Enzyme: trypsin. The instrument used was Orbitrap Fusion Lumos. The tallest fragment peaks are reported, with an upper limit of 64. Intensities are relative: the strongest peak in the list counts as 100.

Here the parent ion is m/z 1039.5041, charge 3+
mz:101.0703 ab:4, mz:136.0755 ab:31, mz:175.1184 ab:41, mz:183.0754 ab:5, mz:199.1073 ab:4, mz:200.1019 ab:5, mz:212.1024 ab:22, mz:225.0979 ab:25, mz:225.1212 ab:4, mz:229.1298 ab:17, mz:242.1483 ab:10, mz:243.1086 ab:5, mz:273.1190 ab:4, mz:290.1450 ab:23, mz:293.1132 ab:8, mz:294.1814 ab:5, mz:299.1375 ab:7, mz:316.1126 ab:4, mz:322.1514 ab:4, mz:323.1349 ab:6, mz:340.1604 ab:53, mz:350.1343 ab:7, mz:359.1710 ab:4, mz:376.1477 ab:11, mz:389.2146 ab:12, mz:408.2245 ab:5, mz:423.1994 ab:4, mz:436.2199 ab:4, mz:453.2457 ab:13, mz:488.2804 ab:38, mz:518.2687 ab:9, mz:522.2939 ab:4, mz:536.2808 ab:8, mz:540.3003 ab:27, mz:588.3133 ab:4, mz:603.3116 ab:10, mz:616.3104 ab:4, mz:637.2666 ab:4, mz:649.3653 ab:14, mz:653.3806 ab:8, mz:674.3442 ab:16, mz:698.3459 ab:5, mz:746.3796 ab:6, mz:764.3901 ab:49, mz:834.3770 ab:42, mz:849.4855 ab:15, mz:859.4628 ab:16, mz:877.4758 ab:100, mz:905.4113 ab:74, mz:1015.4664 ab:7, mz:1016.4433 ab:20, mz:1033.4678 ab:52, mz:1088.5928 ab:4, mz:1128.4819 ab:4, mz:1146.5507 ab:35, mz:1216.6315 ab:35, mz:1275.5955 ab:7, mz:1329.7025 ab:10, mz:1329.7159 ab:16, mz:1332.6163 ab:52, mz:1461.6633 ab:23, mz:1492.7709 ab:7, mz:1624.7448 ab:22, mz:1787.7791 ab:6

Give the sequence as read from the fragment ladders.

The precursor sits at m/z 1039.5041 with charge 3+, so the neutral mass is 3115.490 Da.

y ladder, read from the C-terminal end, beginning with water plus a proton (19.018):
y1 175.1184: +156.1006 = R
y2 290.1450: +115.0266 = D
y3 389.2146: +99.0696 = V
y4 488.2804: +99.0658 = V
y5 603.3116: +115.0312 = D
y6 674.3442: +71.0326 = A
y7 834.3770: +160.0328 = C(+57.02)
y8 905.4113: +71.0343 = A
y9 1033.4678: +128.0565 = Q
y10 1146.5507: +113.0829 = L/I
y11 1275.5955: +129.0448 = E
y12 1332.6163: +57.0208 = G
y13 1461.6633: +129.0470 = E
y14 1624.7448: +163.0815 = Y
Interval from the last y ion to the full peptide (MH+): 1491.75 = a gap that this step does not resolve

Reading the b ions from the N-terminus, with a proton (1.007) as the start:
b2 225.0979: +224.0906 = a gap that may be H + S (this step gives no order)
b3 322.1514: +97.0535 = P
b4 423.1994: +101.0480 = T
b5 536.2808: +113.0814 = L/I
b6 649.3653: +113.0845 = L/I
b7 764.3901: +115.0248 = D
b8 877.4758: +113.0857 = L/I
b ion 1216.6315: +339.1557 = a gap that this step does not resolve
b ion 1329.7159: +113.0844 = L/I
b ion 1492.7709: +163.0550 = Y

Reading, N- to C-terminus: [gap 224.0906]PTLLDL[gap 339.1557]LYYEGELQAC(cam)ADVVDR (unresolved stretches are given as masses). Mass does not tell L from I, so L stands for either.

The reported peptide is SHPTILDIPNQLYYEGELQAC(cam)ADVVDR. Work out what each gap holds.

The gap of 224.0906 is SH, calculated 224.091.
The gap of 339.1557 is PNQ, calculated 339.154.
The whole peptide comes to 3115.492 Da, against 3115.490 measured.

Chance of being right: 99%
Identified fragments:
| m/z | ion |
|---|---|
| 175.1184 | y1+ |
| 290.1450 | y2+ |
| 389.2146 | y3+ |
| 488.2804 | y4+ |
| 603.3116 | y5+ |
| 674.3442 | y6+ |
| 834.3770 | y7+ |
| 905.4113 | y8+ |
| 1033.4678 | y9+ |
| 1146.5507 | y10+ |
| 1275.5955 | y11+ |
| 1332.6163 | y12+ |
| 1461.6633 | y13+ |
| 1624.7448 | y14+ |
| 1787.7791 | y15+ |
| 225.0979 | b2+ |
| 322.1514 | b3+ |
| 423.1994 | b4+ |
| 212.1024 | b4++ |
| 536.2808 | b5+ |
| 649.3653 | b6+ |
| 764.3901 | b7+ |
| 877.4758 | b8+ |
| 1216.6315 | b11+ |
| 1329.7159 | b12+ |
| 1492.7709 | b13+ |
| 273.1190 | y2-NH3+ |
| 1015.4664 | y9-H2O+ |
| 1016.4433 | y9-NH3+ |
| 518.2687 | b5-H2O+ |
| 746.3796 | b7-H2O+ |
| 859.4628 | b8-H2O+ |
| 849.4855 | a8+ |
| 199.1073 | internal PT |
| 200.1019 | internal QA |
| 242.1483 | internal QL |
| 243.1086 | internal NQ |
| 293.1132 | internal YE |
| 316.1126 | internal EGE |
| 340.1604 | internal PNQ |
| 350.1343 | internal YEG |
| 453.2457 | internal IPNQ |
| 540.3003 | internal PTILD |
| 616.3104 | internal PNQLY |
| 653.3806 | internal PTILDI |
| 101.0703 | imm(Q) |
| 136.0755 | imm(Y) |